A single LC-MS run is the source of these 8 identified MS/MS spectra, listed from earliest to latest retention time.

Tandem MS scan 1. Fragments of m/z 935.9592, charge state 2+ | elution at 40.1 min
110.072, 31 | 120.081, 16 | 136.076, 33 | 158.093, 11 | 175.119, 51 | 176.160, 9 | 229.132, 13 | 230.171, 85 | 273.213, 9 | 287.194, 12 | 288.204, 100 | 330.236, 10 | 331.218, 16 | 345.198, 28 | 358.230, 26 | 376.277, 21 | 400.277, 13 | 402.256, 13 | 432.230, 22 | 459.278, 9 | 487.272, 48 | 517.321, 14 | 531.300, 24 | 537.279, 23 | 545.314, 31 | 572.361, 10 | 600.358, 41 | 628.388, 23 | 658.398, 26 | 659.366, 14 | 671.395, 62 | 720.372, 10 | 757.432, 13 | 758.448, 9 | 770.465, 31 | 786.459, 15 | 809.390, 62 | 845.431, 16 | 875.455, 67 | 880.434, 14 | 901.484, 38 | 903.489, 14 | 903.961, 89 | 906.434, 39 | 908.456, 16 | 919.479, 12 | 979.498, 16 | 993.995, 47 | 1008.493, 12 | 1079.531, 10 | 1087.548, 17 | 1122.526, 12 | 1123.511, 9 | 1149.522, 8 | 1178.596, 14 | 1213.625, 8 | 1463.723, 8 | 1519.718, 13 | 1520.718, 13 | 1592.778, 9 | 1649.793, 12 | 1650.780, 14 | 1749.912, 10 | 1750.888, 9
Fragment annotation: [(175.119, "y1 +R"), (288.204, "y2 +L"), (345.198, "b1 +(tmt)-D"), (432.230, "b2 +S"), (545.314, "b3 +L"), (658.398, "b4 +L"), (786.459, "b5 +Q"), (901.484, "b6 +D"), (1087.548, "b8 +GE"), (158.093, "y1-NH3"), (720.372, "y6-CH4SO"), (906.434, "y8-CH4SO"), (1149.522, "y10-CH4SO"), (1519.718, "b12-CH4SO"), (517.321, "a3"), (903.961, "p-CH4SO++"), (120.081, "F immonium"), (230.171, "tag ion"), (1520.718, "b12-CH4SO isotope")]
Best hit: (tmt)-DSLLQDGEFSM(ox)DLR, 0.99

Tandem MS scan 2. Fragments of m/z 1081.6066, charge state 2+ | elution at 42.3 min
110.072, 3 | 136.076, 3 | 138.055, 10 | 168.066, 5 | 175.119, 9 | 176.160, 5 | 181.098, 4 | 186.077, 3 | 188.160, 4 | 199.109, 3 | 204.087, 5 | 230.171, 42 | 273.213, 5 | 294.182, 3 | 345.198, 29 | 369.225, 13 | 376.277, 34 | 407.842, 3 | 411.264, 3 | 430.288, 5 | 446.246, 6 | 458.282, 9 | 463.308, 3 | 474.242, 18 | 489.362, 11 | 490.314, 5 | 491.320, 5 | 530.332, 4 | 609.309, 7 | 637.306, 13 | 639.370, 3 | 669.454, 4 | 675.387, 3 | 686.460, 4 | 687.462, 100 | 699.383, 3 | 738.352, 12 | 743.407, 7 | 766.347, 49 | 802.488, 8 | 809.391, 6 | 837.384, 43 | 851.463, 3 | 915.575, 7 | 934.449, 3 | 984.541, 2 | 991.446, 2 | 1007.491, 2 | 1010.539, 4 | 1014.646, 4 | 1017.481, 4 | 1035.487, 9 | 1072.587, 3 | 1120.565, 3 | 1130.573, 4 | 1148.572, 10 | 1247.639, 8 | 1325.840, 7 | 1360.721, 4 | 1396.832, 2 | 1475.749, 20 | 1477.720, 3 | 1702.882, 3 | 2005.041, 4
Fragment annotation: [(376.277, "y1 +K(tmt)"), (489.362, "y2 +I"), (687.462, "y4 +PT"), (802.488, "y5 +D"), (915.575, "y6 +L"), (1014.646, "y7 +V"), (1325.840, "y10 +PTI"), (345.198, "b1 +(tmt)-D"), (474.242, "b2 +E"), (637.306, "b3 +Y"), (766.347, "b4 +E"), (837.384, "b5 +A"), (1035.487, "b7 +PT"), (1148.572, "b8 +I"), (1247.639, "b9 +V"), (1360.721, "b10 +L"), (1475.749, "b11 +D"), (669.454, "y4-H2O"), (1017.481, "b7-H2O"), (446.246, "a2"), (609.309, "a3"), (738.352, "a4"), (809.391, "a5"), (1007.491, "a7"), (181.098, "internal PT-H2O"), (199.109, "internal PT"), (411.264, "internal PTIV"), (639.370, "internal PTIVLD"), (136.076, "Y immonium"), (230.171, "tag ion")]
Best hit: (tmt)-DEYEAPTIVLDPTIK(tmt), 0.99

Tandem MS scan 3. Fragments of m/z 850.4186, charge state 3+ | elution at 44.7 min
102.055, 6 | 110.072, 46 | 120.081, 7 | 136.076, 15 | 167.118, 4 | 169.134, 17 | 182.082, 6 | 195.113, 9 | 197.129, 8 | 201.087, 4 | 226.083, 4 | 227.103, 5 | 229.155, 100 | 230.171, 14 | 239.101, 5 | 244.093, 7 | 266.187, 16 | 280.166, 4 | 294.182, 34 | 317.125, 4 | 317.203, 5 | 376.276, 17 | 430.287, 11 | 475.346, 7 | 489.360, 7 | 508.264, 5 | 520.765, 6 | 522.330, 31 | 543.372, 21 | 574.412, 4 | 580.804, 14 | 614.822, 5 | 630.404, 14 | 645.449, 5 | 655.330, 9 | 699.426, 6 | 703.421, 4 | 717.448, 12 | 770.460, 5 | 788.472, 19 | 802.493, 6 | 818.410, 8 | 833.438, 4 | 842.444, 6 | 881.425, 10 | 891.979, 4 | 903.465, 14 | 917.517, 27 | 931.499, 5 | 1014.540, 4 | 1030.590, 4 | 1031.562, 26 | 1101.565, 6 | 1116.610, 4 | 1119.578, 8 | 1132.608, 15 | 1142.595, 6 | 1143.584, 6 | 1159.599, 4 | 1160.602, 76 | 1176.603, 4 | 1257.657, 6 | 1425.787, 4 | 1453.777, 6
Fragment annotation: [(376.276, "y1 +K(tmt)"), (489.360, "y2 +L"), (1119.578, "y8"), (1176.603, "y9 +G"), (881.425, "y13++"), (903.465, "b6"), (520.765, "b7++ +H"), (294.182, "y3-NH3++"), (1101.565, "y8-H2O"), (102.055, "E immonium"), (110.072, "H immonium"), (120.081, "F immonium"), (230.171, "tag ion")]
Best hit: (tmt)-EQTTVDHFWGLDDDGDLK(tmt), 0.90

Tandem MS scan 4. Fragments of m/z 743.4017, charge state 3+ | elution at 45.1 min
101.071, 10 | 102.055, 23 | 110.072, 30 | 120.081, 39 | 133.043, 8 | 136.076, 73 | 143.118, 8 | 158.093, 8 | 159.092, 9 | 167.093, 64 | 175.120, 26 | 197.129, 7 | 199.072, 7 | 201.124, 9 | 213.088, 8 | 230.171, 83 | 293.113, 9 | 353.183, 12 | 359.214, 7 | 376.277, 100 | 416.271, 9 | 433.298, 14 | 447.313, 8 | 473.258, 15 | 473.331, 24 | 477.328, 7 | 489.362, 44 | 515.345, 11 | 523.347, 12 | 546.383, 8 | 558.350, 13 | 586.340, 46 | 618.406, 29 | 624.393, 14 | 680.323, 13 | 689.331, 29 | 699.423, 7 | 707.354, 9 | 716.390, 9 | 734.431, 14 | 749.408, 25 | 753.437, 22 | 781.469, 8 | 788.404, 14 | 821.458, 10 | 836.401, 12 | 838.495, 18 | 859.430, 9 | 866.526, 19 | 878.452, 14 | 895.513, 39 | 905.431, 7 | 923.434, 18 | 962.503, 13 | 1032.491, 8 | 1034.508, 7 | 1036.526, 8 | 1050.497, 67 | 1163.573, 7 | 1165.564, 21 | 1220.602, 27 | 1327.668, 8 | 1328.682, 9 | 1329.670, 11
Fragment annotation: [(376.277, "y1 +K(tmt)"), (489.362, "y2 +L"), (618.406, "y3 +E"), (781.469, "y4 +Y"), (838.495, "y5 +G"), (895.513, "y6 +G"), (359.214, "b1 +(tmt)-E"), (473.258, "b2 +N"), (586.340, "b3 +I"), (749.408, "b4 +Y"), (878.452, "b5 +E"), (1050.497, "b7 +GD"), (1163.573, "b8 +L"), (1220.602, "b9 +G"), (821.458, "y5-NH3"), (1032.491, "b7-H2O"), (558.350, "a3"), (293.113, "internal YE"), (102.055, "E immonium"), (136.076, "Y immonium"), (230.171, "tag ion")]
Best hit: (tmt)-ENIYEGDLGLGGYELK(tmt), 0.99

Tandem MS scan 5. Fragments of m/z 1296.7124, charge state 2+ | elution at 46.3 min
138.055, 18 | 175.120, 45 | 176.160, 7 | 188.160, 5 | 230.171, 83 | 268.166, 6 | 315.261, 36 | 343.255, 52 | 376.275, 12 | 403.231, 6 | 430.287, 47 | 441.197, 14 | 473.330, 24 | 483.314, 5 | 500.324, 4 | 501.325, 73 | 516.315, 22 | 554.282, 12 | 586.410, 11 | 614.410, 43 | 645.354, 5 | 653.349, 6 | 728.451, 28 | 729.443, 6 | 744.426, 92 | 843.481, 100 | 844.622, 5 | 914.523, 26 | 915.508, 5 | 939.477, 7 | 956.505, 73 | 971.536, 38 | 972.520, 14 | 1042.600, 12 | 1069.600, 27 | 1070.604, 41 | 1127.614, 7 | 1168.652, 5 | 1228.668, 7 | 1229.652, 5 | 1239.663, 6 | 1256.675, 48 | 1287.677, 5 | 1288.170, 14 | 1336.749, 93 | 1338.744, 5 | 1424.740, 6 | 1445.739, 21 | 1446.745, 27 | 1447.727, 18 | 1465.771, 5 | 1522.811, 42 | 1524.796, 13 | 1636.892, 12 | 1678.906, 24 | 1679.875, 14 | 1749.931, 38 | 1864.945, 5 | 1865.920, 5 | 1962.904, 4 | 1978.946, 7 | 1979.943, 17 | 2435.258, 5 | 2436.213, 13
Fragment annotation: [(175.120, "y1 +R"), (403.231, "y3 +VE"), (516.315, "y4 +I"), (645.354, "y5 +E"), (744.426, "y6 +V"), (956.505, "y8 +PD"), (1069.600, "y9 +I"), (1168.652, "y10 +V"), (1336.749, "y12 +PA"), (1465.771, "y13 +E"), (1522.811, "y14 +G"), (1678.906, "y16 +GV"), (1749.931, "y17 +A"), (1864.945, "y18 +D"), (343.255, "b1 +(tmt)-I"), (430.287, "b2 +S"), (501.325, "b3 +A"), (614.410, "b4 +I"), (728.451, "b5 +N"), (843.481, "b6 +D"), (914.523, "b7 +A"), (971.536, "b8 +G"), (1070.604, "b9 +V"), (1127.614, "b10 +G"), (1256.675, "b11 +E"), (1424.740, "b13 +PA"), (1636.892, "b15 +VI"), (939.477, "y8-NH3"), (483.314, "b3-H2O"), (315.261, "a1"), (473.330, "a3"), (586.410, "a4"), (1228.668, "a11"), (268.166, "internal PAV"), (441.197, "internal PDVE"), (554.282, "internal PDVEI"), (653.349, "internal PDVEIV"), (230.171, "tag ion")]
Best hit: (tmt)-ISAINDAGVGEPAVIPDVEIVER, 0.99

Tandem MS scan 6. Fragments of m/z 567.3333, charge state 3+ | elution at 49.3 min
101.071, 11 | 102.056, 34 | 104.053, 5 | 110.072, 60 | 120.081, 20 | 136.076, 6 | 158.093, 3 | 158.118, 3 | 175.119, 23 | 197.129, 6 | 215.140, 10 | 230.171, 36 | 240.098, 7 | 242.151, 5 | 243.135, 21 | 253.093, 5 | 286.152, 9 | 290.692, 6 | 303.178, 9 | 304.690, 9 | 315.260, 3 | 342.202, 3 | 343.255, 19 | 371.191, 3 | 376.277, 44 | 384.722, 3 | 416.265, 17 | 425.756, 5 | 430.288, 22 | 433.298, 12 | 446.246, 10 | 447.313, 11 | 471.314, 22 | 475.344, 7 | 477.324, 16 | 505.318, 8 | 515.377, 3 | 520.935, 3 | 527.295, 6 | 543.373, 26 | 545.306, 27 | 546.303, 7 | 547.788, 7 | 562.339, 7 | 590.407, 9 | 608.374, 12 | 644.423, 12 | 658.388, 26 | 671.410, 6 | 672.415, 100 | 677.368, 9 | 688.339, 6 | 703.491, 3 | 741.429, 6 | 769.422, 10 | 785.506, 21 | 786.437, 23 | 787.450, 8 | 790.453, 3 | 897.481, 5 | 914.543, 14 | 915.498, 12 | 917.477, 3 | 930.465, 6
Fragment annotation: [(175.119, "y1 +R"), (303.178, "y2 +Q"), (416.265, "y3 +L"), (545.306, "y4 +E"), (658.388, "y5 +L"), (915.498, "y7 +EQ"), (343.255, "b1 +(tmt)-L"), (430.288, "b2 +S"), (543.373, "b3 +L"), (672.415, "b4 +E"), (785.506, "b5 +I"), (914.543, "b6 +E"), (158.093, "y1-NH3"), (286.152, "y2-NH3"), (527.295, "y4-H2O"), (769.422, "y6-NH3"), (384.722, "y6-H2O++"), (897.481, "y7-H2O"), (315.260, "a1"), (515.377, "a3"), (644.423, "a4"), (215.140, "internal LE-CO"), (242.151, "internal QL"), (243.135, "internal LE"), (371.191, "internal IEQ"), (101.071, "Q immonium"), (102.056, "E immonium"), (230.171, "tag ion")]
Best hit: (tmt)-LSLEIEQLELQR, 0.99

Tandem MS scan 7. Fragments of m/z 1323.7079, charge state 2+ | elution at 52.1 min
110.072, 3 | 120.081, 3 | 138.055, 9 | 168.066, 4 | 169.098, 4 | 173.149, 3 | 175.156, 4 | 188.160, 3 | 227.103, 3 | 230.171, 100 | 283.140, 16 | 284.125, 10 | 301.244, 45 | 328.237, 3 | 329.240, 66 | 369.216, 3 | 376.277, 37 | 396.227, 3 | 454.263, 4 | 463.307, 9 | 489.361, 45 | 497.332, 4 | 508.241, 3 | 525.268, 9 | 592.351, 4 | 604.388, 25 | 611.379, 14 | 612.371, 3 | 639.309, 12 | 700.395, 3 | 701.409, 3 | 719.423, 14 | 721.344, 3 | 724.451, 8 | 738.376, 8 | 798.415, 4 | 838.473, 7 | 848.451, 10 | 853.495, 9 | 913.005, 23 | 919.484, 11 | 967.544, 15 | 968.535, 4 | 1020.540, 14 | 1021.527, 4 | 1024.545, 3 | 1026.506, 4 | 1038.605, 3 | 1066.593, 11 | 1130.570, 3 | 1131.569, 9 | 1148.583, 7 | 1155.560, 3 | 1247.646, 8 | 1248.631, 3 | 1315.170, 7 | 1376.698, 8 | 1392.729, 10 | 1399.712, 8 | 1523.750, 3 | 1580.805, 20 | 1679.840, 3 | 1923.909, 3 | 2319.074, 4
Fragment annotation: [(376.277, "y1 +K(tmt)"), (489.361, "y2 +L"), (604.388, "y3 +D"), (719.423, "y4 +D"), (848.451, "y5 +E"), (919.484, "y6 +A"), (1020.540, "y7 +T"), (1148.583, "y8 +Q"), (1247.646, "y9 +V"), (1376.698, "y10 +E"), (1523.750, "y11 +F"), (1580.805, "y12 +G"), (1679.840, "y13 +V"), (329.240, "b1 +(tmt)-V"), (497.332, "b3 +PA"), (611.379, "b4 +N"), (724.451, "b5 +L"), (853.495, "b6 +E"), (967.544, "b7 +N"), (1066.593, "b8 +V"), (701.409, "y4-H2O"), (1130.570, "y8-H2O"), (1131.569, "y8-NH3"), (301.244, "a1"), (1315.170, "p-NH3++"), (169.098, "internal PA"), (283.140, "internal PAN"), (525.268, "internal PANLE"), (639.309, "internal PANLEN"), (120.081, "F immonium"), (230.171, "tag ion")]
Best hit: (tmt)-VPANLENVGFEVQTAEDDLK(tmt), 0.99

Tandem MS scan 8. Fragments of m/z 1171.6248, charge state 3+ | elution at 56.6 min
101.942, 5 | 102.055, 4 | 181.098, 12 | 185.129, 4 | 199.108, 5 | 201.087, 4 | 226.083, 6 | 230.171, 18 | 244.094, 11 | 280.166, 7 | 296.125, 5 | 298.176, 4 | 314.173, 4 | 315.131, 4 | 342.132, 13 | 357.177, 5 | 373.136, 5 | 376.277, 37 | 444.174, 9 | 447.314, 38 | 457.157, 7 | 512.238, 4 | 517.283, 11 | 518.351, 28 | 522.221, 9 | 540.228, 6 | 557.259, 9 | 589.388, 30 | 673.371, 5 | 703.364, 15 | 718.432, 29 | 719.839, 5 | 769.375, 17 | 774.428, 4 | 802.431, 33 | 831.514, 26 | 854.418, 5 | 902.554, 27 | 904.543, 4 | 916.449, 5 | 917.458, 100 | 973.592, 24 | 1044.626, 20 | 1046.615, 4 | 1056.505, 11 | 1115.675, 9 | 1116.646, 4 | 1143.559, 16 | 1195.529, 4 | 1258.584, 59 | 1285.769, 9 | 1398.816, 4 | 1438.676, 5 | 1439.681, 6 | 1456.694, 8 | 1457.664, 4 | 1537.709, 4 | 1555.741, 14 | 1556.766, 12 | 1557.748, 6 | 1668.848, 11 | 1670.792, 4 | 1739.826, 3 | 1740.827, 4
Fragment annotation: [(376.277, "y1 +K(tmt)"), (447.314, "y2 +A"), (518.351, "y3 +A"), (589.388, "y4 +A"), (718.432, "y5 +E"), (831.514, "y6 +I"), (517.283, "b3 +(tmt)-GTE"), (703.364, "b4 +W"), (802.431, "b5 +V"), (917.458, "b6 +D"), (1143.559, "b8 +PE"), (1258.584, "b9 +D"), (1456.694, "b11 +PT"), (1555.741, "b12 +V"), (1668.848, "b13 +I"), (1438.676, "b11-H2O"), (181.098, "internal PT-H2O"), (185.129, "internal IA"), (199.108, "internal PT"), (201.087, "internal AE"), (280.166, "internal PTV-H2O"), (298.176, "internal PTV"), (314.173, "internal IAE"), (342.132, "internal DPE"), (457.157, "internal DPED"), (540.228, "internal PEDPT"), (102.055, "E immonium"), (230.171, "tag ion"), (1439.681, "b11-H2O isotope")]
Best hit: (tmt)-GTEWVDPEDPTVIAETELLGAAASIEAAAK(tmt), 0.98

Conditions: The analysed material came from Homo sapiens. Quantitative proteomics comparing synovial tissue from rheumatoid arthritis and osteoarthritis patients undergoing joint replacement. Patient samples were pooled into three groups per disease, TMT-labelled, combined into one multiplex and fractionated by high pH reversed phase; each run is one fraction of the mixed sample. Conditions of this sample: run type: fraction series; material: synovial tissue; mixed groups: rheumatoid arthritis pools and osteoarthritis pools; extract: high pH reversed-phase peptide fraction. Digested with trypsin. These are HCD spectra acquired on Q Exactive.